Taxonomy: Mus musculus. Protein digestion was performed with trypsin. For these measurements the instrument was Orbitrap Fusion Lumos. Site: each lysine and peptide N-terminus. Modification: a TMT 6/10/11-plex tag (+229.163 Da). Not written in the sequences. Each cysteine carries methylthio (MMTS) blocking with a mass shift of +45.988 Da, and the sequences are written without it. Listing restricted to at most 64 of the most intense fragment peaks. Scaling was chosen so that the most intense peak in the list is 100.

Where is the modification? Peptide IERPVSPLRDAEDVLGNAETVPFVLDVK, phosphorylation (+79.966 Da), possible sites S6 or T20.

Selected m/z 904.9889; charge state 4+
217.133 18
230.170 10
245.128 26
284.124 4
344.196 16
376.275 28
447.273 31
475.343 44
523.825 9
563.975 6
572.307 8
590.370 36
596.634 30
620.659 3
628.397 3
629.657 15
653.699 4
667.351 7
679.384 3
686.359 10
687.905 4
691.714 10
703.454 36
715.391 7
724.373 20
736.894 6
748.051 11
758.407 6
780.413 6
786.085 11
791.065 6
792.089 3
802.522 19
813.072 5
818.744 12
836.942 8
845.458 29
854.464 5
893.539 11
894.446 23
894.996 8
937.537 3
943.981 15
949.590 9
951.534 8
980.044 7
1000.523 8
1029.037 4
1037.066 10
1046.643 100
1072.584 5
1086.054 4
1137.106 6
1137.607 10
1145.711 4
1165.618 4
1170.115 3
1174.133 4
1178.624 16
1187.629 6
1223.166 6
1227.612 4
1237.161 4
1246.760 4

b13^3 at 596.634, b17^3 at 724.373 and b13^2 at 894.446 will fit S6 but will not fit T20. The modification is assigned to S6: IERPVS(ph)PLRDAEDVLGNAETVPFVLDVK.

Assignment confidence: 0.99
Peak annotations:
PF-CO internal: 217.133
intact tag: 230.170
PF internal: 245.128
VPF internal: 344.196
y1: 376.275
b6-H3PO4^2: 447.273
y2: 475.343
y7^2: 523.825
PFVLD internal: 572.307
y3: 590.370
b13^3: 596.634
b3: 628.397
b14^3: 629.657
b15^3: 667.351
b9^2: 679.384
b16^3: 686.359
b10-H3PO4^2: 687.905
y4: 703.454
b17^3: 724.373
b10^2: 736.894
b18^3: 748.051
b19^3: 791.065
y5: 802.522
b13-H3PO4^2: 845.458
b6-H3PO4: 893.539
b13^2: 894.446
b14-H3PO4^2: 894.996
b14^2: 943.981
y6: 949.590
b15-H3PO4^2: 951.534
b16-H3PO4^2: 980.044
b15^2: 1000.523
b16^2: 1029.037
b17-H3PO4^2: 1037.066
y7: 1046.643
b18-H3PO4^2: 1072.584
b17^2: 1086.054
b19-H3PO4^2: 1137.106
b19-H3PO4^2 13C: 1137.607
y8: 1145.711
b20-H3PO4^2: 1187.629
b20-H2O^2: 1227.612
b21-H3PO4^2: 1237.161
y9: 1246.760